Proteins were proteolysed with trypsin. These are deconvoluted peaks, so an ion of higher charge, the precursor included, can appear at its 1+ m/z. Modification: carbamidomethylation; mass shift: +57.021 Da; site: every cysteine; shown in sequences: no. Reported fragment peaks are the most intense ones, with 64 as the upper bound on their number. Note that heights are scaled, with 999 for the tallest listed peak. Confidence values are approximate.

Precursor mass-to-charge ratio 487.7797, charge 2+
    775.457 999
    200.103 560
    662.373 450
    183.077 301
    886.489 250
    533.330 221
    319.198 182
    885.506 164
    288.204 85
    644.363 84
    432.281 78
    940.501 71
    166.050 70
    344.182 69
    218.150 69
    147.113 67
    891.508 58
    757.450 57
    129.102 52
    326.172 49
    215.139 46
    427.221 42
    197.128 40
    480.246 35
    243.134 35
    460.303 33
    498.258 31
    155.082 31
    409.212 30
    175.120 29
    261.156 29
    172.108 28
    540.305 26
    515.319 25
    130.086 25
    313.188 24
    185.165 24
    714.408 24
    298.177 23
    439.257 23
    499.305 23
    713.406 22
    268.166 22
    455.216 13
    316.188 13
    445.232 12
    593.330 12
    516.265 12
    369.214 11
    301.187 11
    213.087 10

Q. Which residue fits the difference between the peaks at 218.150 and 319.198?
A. The gap equals 101.048 and corresponds to threonine (T), which has a residue mass of 101.048.

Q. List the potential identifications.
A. AQIETLTAK (prob. 0.99)

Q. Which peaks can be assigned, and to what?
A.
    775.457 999 y(7)
    200.103 560 b(2)
    662.373 450 y(6)
    183.077 301 b(2)-17
    886.489 250 y(8)-17
    533.330 221 y(5)
    319.198 182 y(3)
    885.506 164 y(8)-18
    288.204 85 none
    644.363 84 y(6)-18
    432.281 78 y(4)
    940.501 71 none
    166.050 70 none
    344.182 69 int(IET)
    218.150 69 y(2)
    147.113 67 y(1)
    891.508 58 none
    757.450 57 y(7)-18
    129.102 52 y(1)-18
    326.172 49 int(IET-18)
    215.139 46 int(TL)
    427.221 42 none
    197.128 40 int(TL-18)
    480.246 35 none
    243.134 35 int(IE)
    460.303 33 none
    498.258 31 none
    155.082 31 none
    409.212 30 none
    175.120 29 none
    261.156 29 none
    172.108 28 a(2)
    540.305 26 none
    515.319 25 y(5)-18
    130.086 25 y(1)-17
    313.188 24 b(3)
    185.165 24 none
    714.408 24 none
    298.177 23 int(TLT-18)
    439.257 23 none
    499.305 23 none
    713.406 22 none
    268.166 22 none
    455.216 13 none
    316.188 13 int(TLT)
    445.232 12 int(ETLT)
    593.330 12 none
    516.265 12 none
    369.214 11 none
    301.187 11 y(3)-18
    213.087 10 none

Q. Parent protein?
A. GRIP and coiled-coil domain-containing protein 2-like isoform X1 (LOC113492738, A0A7E5VCZ7, Trichoplusia ni), residues 1096 to 1104.

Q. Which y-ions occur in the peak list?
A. y1, y2, y3, y4, y5, y6 and y7.